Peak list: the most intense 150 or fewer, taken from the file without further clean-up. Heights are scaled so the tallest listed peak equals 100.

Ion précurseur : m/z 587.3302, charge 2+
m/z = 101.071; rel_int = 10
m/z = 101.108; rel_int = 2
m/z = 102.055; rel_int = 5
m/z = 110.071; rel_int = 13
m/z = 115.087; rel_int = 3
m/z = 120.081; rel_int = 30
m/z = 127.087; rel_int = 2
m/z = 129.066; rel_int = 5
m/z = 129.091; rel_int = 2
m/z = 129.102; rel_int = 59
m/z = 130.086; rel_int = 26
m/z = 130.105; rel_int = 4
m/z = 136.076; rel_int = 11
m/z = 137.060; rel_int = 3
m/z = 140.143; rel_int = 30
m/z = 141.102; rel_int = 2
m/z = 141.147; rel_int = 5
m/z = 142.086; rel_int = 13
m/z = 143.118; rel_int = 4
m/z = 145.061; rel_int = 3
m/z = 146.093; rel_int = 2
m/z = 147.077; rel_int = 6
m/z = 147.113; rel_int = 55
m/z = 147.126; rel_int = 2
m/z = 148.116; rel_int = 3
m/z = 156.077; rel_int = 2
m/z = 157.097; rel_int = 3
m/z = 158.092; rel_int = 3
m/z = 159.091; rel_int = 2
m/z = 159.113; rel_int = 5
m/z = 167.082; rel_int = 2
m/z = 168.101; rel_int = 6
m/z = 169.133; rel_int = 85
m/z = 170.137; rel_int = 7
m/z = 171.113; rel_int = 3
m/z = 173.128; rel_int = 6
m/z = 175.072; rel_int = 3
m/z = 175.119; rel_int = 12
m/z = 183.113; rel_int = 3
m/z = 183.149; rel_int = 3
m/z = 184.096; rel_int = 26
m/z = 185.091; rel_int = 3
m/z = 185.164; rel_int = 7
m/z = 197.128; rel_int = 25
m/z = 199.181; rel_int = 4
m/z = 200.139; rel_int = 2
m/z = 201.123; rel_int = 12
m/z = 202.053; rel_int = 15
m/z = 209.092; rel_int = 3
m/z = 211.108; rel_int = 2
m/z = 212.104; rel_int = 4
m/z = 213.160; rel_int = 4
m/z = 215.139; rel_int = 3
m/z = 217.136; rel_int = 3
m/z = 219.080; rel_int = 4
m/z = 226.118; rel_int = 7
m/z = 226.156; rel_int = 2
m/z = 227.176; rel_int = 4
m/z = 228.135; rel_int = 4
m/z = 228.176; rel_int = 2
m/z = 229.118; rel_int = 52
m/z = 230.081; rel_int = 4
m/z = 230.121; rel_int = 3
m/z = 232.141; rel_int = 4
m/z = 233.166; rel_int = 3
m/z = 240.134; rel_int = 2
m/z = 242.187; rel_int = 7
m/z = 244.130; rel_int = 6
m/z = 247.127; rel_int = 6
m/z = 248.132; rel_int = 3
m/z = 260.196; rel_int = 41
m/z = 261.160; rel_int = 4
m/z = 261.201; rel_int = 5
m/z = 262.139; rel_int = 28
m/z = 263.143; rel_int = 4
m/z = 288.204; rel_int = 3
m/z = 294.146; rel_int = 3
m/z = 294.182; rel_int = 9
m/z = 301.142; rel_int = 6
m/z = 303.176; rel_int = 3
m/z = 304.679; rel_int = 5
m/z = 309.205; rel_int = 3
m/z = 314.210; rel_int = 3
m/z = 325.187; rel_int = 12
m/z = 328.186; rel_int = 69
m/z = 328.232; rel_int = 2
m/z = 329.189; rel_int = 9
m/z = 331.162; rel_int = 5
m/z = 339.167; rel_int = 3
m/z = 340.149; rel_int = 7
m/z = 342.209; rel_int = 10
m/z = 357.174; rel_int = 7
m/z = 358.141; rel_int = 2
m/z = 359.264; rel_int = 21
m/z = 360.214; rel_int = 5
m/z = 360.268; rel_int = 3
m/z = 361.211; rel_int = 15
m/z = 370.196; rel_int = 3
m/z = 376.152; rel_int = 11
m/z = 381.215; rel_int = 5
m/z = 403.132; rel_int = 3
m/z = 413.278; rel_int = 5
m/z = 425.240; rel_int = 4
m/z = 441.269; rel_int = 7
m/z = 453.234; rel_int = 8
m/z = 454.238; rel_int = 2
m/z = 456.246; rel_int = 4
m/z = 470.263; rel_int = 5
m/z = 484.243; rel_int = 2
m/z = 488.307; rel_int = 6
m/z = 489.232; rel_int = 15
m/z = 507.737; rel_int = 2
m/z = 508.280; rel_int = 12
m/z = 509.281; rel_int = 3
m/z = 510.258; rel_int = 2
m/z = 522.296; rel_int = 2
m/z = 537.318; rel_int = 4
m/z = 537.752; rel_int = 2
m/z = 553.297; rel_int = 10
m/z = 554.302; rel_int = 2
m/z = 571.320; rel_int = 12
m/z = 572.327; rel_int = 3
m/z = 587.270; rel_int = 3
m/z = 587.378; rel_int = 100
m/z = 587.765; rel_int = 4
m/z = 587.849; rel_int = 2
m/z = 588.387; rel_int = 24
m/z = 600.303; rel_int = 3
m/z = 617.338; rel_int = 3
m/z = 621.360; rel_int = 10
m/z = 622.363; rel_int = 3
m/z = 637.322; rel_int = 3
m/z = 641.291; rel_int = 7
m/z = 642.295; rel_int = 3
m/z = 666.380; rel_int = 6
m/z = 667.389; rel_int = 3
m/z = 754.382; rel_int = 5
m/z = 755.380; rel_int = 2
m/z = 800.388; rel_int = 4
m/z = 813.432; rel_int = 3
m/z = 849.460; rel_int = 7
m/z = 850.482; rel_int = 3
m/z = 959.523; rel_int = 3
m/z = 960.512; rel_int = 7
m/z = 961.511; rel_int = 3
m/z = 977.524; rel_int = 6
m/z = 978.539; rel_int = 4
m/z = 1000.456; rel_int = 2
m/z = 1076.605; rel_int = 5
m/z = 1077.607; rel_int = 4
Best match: PVQK(+100.02)LFVDK
Confidence: 0.90
Modifications: succinylation on K4
Molecular formula: C55H88N12O16
Precursor mass error: +1.5 ppm
Observed mass: 1172.646 Da
Specificity: one end was not made by the enzyme
Residues whose order the peaks leave open: none
Assignments: 101.07 [Imm-Q]; 101.11 [Imm-K]; 120.08 [Imm-F]; 129.10 [y1-H2O]; 130.09 [y1-NH3]; 130.11 [y1-H2O+i]; 147.11 [y1]; 148.12 [y1+i]; 169.13 [a2]; 170.14 [a2+i]; 197.13 [b2]; 244.13 [y2-H2O]; 262.14 [y2]; 263.14 [y2+i]; 325.19 [b3]; 361.21 [y3]; 425.24 [y6^2]; 456.25 [int. VQK(+100.02)]; 470.26 [int. QK(+100.02)L]; 508.28 [y4]; 509.28 [y4+i]; 553.30 [b4]; 554.30 [b4+i]; 621.36 [y5]; 622.36 [y5+i]; 666.38 [b5]; 667.39 [b5+i]; 959.52 [y7-H2O]; 977.52 [y7]; 1076.61 [y8]; 1077.61 [y8+i]

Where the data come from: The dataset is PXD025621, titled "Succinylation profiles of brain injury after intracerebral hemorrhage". Sample source (organism): Mus musculus. Conditions of this sample: strain: C57BL/6; material: brain tissue; treatment: sham (saline injection); time: 3 days after surgery; extract: succinyllysine-enriched peptides. Proteolysis was carried out with trypsin. Tandem mass spectra were obtained on Q Exactive HF by means of HCD fragmentation.